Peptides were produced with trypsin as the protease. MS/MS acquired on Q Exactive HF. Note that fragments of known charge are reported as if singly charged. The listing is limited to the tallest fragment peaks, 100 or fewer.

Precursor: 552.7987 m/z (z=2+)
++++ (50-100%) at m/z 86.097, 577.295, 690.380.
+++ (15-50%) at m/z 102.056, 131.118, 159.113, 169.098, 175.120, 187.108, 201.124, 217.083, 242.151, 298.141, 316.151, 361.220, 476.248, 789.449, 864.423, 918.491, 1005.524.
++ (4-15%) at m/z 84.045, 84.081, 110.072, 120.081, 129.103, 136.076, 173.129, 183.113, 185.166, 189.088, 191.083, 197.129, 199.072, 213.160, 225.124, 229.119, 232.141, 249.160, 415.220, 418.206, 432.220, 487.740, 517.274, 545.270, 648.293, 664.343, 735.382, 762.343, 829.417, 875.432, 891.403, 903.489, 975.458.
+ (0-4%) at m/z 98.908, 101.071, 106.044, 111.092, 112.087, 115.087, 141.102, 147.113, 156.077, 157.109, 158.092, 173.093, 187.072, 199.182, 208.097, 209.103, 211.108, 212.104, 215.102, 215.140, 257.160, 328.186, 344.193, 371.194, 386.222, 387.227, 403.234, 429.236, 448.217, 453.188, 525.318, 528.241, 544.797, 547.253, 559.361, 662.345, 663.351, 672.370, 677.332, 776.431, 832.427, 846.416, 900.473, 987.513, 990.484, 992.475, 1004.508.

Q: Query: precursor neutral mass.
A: (m/z − 1.00728) × 2 = 1103.583 Da.

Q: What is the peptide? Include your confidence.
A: VSEVLTDSVR, 0.99

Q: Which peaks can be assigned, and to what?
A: 84.045: imm(E-H2O), 86.097: imm(L/I), 102.056: imm(E), 112.087: imm(R-NH3), 157.109: y1-H2O, 158.092: y1-NH3, 159.113: a2, 169.098: b2-H2O, 175.120: y1, 185.166: internal VL-CO, 187.108: b2, 189.088: internal SE-CO, 197.129: internal LT-H2O, 199.072: internal SE-H2O, 201.124: internal EV-CO, 211.108: internal EV-H2O, 213.160: internal VL, 215.140: internal LT, 217.083: internal SE, 229.119: internal EV, 257.160: y2-NH3, 298.141: b3-H2O, 316.151: b3, 344.193: y3-NH3, 361.220: y3, 386.222: y7-H2O 2+, 387.227: a4, 415.220: b4, 429.236: internal SEVL, 476.248: y4, 577.295: y5, 672.370: y6-H2O, 690.380: y6, 789.449: y7, 900.473: y8-H2O, 918.491: y8, 987.513: y9-H2O, 1005.524: y9

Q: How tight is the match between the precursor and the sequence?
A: With a calculated m/z of 552.7984, the error comes to +0.5 ppm.

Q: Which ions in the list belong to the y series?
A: y1, y3, y4, y5, y6, y7, y8 and y9.

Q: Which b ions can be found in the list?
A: b2, b3 and b4.

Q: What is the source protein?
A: DNA-binding protein (SRIMR7_41405, A0ABY3ZFN2), residues 48 to 57.